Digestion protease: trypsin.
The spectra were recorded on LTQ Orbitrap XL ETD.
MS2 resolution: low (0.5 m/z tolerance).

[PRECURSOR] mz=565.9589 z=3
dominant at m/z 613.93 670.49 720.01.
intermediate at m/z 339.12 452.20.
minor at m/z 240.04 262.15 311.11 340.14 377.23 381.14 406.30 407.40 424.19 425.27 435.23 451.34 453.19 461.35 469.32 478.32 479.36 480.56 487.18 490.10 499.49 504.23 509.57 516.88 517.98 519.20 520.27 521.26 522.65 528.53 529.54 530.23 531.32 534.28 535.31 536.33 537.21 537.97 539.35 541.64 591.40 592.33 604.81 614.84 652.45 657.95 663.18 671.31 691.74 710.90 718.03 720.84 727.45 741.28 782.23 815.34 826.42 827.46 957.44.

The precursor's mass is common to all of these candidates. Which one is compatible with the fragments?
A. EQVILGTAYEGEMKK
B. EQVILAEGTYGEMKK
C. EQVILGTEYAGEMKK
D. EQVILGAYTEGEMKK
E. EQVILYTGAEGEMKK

C

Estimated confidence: very high, 99%
Assignments:
ion	m/z
b2-H2O+	240.04
b3-H2O+	339.12
y3+	406.30
b4-H2O+	452.20
y8++	478.32
y4+	535.31
y5+	592.33
y11++	613.93
y12++	670.49
y13++	720.01
y7+	826.42